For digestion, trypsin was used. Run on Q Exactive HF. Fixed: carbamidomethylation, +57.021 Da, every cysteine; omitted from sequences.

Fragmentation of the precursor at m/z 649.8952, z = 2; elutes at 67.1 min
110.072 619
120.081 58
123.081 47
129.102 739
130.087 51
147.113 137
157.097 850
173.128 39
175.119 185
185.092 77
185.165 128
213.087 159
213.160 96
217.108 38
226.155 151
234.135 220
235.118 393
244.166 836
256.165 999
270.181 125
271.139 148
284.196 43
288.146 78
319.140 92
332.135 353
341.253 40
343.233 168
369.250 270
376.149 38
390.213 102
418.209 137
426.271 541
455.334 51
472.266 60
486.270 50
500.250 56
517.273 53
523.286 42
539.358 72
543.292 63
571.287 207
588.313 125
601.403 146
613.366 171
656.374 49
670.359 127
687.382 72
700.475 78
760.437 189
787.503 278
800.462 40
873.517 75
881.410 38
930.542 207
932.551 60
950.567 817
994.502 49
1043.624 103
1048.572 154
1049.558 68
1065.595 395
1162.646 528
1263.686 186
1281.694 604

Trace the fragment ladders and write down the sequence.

With a charge of 2+, the precursor at m/z 649.8952 amounts to 1297.776 Da as a neutral molecule.

Beginning at water plus a proton (19.018), read the y ions from the C-terminus:
y1 147.113: +128.095 = K
y2 244.166: +97.053 = P
y3 343.233: +99.067 = V
y 613.366: +270.133 = possibly N + R
y 760.437: +147.071 = F
y 873.517: +113.080 = L/I
y 930.542: +57.025 = G
y 1043.624: +113.082 = L/I
The gap from the last y ion to the whole peptide (MH+) is 255.16, which corresponds to possibly R + V

Stepping through the b ions from the N-terminus, beginning from a proton (1.007):
b 157.097: +156.090 = possibly R, or G + V
b 256.165: +99.068 = V
b 369.250: +113.085 = L/I
b 426.271: +57.021 = G
b 539.358: +113.087 = L/I

Sequence with mass gaps: [gap 156.090]VLGLF[gap 270.133]VPK. L is written for L/I.

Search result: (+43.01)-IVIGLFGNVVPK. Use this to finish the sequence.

- (+43.01)-I: calculated 156.090, observed 156.090
- GNV: calculated 270.133, observed 270.133
Its calculated mass is 1297.776 Da, and the precursor gives 1297.776.

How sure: 0.90
Annotation: 120.081 imm(F) | 129.102 a1 | 130.087 y1-NH3 | 147.113 y1 | 157.097 b1 | 185.165 int(VI-CO) | 213.160 int(VI) | 226.155 y2-H2O | 244.166 y2 | 256.165 b2 | 270.181 int(VIG) | 271.139 int(GNV) | 284.196 int(IGL) | 319.140 int(FGN) | 341.253 a3 | 343.233 y3 | 369.250 b3 | 418.209 int(FGNV) | 426.271 b4 | 539.358 b5 | 613.366 y6 | 760.437 y7 | 873.517 y8 | 930.542 y9 | 1043.624 y10